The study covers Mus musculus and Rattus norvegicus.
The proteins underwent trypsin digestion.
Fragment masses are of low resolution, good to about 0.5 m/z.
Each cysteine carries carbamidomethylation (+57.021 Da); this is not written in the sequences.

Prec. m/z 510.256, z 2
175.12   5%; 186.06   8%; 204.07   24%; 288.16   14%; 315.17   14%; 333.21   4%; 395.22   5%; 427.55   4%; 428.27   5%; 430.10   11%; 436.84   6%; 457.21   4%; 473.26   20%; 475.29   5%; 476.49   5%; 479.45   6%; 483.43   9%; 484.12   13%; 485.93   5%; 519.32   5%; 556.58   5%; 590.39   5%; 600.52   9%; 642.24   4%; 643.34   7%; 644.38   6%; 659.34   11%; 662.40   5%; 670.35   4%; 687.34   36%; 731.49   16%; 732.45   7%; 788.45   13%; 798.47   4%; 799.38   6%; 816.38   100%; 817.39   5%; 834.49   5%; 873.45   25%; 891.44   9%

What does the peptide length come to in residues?
8 residues in total.

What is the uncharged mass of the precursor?
The value is 1018.497 Da, the product of (m/z − 1.00728) and 2.

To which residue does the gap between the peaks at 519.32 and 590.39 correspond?
With a residue mass of 71.04, alanine (A) matches the gap of 71.07.

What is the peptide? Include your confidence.
#1 RSWAWEGK	confident, 99%

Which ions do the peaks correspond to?
186.06 = y2-H2O, 204.07 = y2, 315.17 = y3-H2O, 333.21 = y3, 430.10 = b3, 473.26 = a4, 483.43 = b4-H2O, 484.12 = b4-NH3, 519.32 = y4, 590.39 = y5, 659.34 = a5, 670.35 = b5-NH3, 687.34 = b5, 788.45 = a6, 798.47 = b6-H2O, 799.38 = b6-NH3, 816.38 = b6, 817.39 = b6 isotope, 873.45 = b7